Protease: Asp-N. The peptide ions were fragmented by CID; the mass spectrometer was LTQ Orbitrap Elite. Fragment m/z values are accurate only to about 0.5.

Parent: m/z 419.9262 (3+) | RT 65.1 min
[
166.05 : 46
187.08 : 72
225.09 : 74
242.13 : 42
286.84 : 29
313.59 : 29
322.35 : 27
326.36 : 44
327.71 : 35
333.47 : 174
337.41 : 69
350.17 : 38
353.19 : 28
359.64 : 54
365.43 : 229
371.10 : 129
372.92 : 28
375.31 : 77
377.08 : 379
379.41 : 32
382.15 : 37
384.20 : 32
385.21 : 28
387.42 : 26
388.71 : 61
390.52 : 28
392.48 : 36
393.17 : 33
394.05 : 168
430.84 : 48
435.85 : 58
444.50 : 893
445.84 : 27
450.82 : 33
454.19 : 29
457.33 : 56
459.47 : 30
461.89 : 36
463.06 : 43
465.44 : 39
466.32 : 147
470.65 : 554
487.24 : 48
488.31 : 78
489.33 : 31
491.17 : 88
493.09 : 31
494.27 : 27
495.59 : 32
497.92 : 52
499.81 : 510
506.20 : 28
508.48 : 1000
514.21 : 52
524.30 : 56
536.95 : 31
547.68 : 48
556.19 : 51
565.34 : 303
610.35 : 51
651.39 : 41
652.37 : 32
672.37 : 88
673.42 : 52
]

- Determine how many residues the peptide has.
  10 residues long.

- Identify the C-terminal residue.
  Arginine, written R.

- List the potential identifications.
  (ac)-SLQTLTKRIR (98%)

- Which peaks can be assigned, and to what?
  333.47 -> y8-H2O(3+); 371.10 -> b3; 377.08 -> y9(3+); 394.05 -> y6(2+); 444.50 -> y7(2+) or y3; 508.48 -> y8(2+); 565.34 -> y9(2+)

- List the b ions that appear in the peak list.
  b3.

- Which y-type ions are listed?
  y6, y8 and y9.

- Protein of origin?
  Probable nucleolar pre-ribosomal-associated protein 2 (urb2, Q09804), residues 2 to 11.